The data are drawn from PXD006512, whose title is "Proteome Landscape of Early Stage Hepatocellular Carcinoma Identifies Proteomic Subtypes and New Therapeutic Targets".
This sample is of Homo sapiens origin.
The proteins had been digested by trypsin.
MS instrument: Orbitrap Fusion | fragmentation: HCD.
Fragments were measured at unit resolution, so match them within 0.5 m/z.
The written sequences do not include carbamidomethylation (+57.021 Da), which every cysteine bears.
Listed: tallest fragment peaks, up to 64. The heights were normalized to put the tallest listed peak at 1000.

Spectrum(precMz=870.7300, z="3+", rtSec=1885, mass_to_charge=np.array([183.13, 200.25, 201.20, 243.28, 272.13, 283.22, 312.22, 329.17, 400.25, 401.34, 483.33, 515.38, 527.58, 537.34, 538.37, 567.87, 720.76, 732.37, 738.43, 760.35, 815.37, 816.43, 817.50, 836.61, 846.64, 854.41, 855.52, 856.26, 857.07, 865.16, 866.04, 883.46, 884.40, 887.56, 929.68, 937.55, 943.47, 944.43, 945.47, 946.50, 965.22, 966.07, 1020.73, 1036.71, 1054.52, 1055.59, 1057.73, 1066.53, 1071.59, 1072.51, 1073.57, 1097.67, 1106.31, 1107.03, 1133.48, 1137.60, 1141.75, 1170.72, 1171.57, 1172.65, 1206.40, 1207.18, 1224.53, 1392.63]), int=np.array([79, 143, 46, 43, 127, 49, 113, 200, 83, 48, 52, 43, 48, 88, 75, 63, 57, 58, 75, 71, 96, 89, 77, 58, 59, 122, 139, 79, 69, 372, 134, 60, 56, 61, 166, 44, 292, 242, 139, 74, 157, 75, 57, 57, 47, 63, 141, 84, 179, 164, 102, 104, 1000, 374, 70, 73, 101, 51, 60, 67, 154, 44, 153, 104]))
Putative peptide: AQEAPGQAEPPAAAEVQGAGNENEPR and a sodium ion in place of a proton (+21.982 Da), position not fixed by the fragments
Match confidence: fairly confident, 90%
Also possible: none in contention
Protein: Na(+)/H(+) exchange regulatory cofactor NHE-RF1 (NHERF1, O14745) | Position in protein: 113-138 | Species: Homo sapiens | Neutral mass: 2609.168 Da
Peak identities:
183.13  b2-NH3
200.25  b2
272.13  y2
312.22  b3-NH3
329.17  b3
400.25  b4
515.38  y4
537.34  b6-NH3
720.76  b15++
732.37  y14++
815.37  y7
929.68  y18++
943.47  y9
965.22  y19++
1054.52  y10-NH3
1057.73  y21++
1071.59  y10
1106.31  y22++
1141.75  y23++
1206.40  y24++
1392.63  y13